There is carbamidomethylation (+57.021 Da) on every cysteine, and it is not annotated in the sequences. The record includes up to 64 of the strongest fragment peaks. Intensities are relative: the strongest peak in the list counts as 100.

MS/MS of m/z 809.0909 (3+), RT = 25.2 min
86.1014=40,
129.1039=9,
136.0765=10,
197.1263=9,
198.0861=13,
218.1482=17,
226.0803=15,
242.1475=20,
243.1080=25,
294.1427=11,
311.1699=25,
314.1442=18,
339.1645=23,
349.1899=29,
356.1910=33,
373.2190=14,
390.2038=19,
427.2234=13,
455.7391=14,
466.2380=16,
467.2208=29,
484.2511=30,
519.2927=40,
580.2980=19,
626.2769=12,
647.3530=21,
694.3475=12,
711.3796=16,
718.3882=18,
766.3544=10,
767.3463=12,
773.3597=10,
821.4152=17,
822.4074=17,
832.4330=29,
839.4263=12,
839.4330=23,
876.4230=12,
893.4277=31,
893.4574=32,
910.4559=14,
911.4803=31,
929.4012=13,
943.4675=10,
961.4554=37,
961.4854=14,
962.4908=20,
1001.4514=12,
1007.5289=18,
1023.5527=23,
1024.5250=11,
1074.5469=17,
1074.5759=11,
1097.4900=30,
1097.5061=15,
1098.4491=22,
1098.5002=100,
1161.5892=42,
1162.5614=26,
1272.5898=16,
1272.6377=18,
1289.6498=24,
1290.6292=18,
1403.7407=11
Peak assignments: y2 +AK 218.1482 | y3 +M 349.1899 | y5 +GL 519.2927 | y6 +Q 647.3530 | y7 +A 718.3882 | y8 +N 832.4330 | y9 +E 961.4854 | y10 +L 1074.5469 | y11 +S 1161.5892 | y12 +Q 1289.6498 | b2 +QN 243.1080 | b3 +I 356.1910 | b4 +Q 484.2511 | b6 +LN 711.3796 | b7 +Q 839.4330 | b9 +AL 1023.5527 | y9-H2O 943.4675 | b2-NH3 226.0803 | b3-NH3 339.1645 | b4-H2O 466.2380 | b4-NH3 467.2208 | b6-NH3 694.3475 | b7-H2O 821.4152 | b7-NH3 822.4074 | int(IQ) 242.1475 | int(NQA) 314.1442
Candidates:
- QNIQLNQALIQSLENAQGLMAK | 99%
Modifications: none
Molecular formula: C103H177N31O34S
Error: -11.8 ppm
Bond coverage: 16 of 21
From protein: Chaperone protein ClpB (clpB, P71404)
Organism: Helicobacter pylori
Precursor neutral mass: 2424.251 Da

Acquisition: Conditions of this sample: organism: Helicobacter pylori. Protease for the digest: trypsin.